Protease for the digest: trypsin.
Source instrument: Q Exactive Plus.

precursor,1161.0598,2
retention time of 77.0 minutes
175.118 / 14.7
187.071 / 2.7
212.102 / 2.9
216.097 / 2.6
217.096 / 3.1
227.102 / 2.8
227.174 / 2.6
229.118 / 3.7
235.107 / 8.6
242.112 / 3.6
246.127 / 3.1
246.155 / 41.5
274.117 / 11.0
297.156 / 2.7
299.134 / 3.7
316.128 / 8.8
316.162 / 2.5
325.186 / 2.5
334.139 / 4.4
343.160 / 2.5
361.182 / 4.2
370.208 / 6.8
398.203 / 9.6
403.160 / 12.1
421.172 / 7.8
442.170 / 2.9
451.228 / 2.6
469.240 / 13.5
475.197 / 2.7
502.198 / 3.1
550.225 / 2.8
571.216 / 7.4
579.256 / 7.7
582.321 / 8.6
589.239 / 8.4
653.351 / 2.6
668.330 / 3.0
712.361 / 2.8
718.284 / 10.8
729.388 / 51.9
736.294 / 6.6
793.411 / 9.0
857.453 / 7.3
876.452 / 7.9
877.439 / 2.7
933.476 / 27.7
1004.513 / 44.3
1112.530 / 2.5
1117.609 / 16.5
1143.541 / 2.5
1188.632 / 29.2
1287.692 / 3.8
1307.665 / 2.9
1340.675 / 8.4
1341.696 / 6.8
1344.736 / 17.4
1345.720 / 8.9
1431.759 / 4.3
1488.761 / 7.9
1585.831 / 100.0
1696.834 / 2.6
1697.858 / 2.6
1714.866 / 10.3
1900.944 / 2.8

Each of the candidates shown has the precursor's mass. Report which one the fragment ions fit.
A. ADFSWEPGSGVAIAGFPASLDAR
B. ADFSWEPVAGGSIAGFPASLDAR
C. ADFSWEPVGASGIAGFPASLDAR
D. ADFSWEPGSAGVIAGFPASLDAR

A, i.e. ADFSWEPGSGVAIAGFPASLDAR. b and y ions with a match: 21 for A, 17 for B, 17 for C and 19 for D.

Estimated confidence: 99%
Assignments:
- 175.118: y1
- 246.155: y2
- 361.182: y3
- 729.388: y7
- 876.452: y8
- 933.476: y9
- 1004.513: y10
- 1117.609: y11
- 1188.632: y12
- 1287.692: y13
- 1344.736: y14
- 1431.759: y15
- 1488.761: y16
- 1585.831: y17
- 793.411: y17++
- 1714.866: y18
- 1900.944: y19
- 187.071: b2
- 334.139: b3
- 421.172: b4
- 736.294: b6
- 712.361: y7-NH3
- 1696.834: y18-H2O
- 1697.858: y18-NH3
- 316.128: b3-H2O
- 403.160: b4-H2O
- 589.239: b5-H2O
- 718.284: b6-H2O
- 217.096: FS-H2O internal
- 227.102: EP internal
- 229.118: LD internal
- 235.107: FS internal
- 242.112: PGS internal
- 274.117: SW internal
- 299.134: PGSG internal
- 316.162: FPA internal
- 398.203: PGSGV internal
- 469.240: PGSGVA internal
- 550.225: FSWE internal